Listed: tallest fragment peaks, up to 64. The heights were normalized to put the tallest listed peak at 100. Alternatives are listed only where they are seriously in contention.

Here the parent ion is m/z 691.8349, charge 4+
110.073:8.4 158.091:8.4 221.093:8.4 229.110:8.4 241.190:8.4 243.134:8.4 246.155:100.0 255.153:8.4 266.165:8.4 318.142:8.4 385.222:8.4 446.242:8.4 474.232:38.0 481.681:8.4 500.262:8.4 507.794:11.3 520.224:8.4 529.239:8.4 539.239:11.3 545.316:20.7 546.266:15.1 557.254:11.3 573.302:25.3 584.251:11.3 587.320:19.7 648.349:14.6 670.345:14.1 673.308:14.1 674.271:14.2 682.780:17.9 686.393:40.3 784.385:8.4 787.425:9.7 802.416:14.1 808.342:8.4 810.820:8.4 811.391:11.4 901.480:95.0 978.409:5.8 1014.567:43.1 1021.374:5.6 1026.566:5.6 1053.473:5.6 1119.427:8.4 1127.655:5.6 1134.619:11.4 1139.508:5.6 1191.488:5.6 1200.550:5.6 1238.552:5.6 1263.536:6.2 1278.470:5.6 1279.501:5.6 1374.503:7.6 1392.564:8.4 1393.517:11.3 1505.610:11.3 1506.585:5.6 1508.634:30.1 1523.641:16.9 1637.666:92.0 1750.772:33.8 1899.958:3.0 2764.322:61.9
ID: VPGYGVITNIINGGLEC[Glutathione]GRGQDAR (0.35)
Precursor neutral mass: 2763.310 Da
Assignments:
158.091 → y1-NH3
221.093 → internal GY
243.134 → internal LE
246.155 → y2
446.242 → a5
474.232 → b5
529.239 → y5-NH3
546.266 → y5
573.302 → b6
584.251 → y14+++
587.320 → internal PGYGVI
686.393 → b7
787.425 → b8
810.820 → y13-NH3++
901.480 → b9
1014.567 → b10
1127.655 → b11
1278.470 → y9-H2O
1279.501 → y9-NH3
1392.564 → y10-NH3
1505.610 → y12-H2O
1506.585 → y12-NH3
1523.641 → y12
1637.666 → y13
1750.772 → y14
2764.322 → p

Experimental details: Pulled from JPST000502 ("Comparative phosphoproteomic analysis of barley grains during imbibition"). Experimental condition: organism: Hordeum vulgare; strain: Golden Promise; material: embryo; extract: phosphopeptide enrichment (HAMMOC, titania). The protease used was trypsin. Instrument of acquisition: TripleTOF 5600.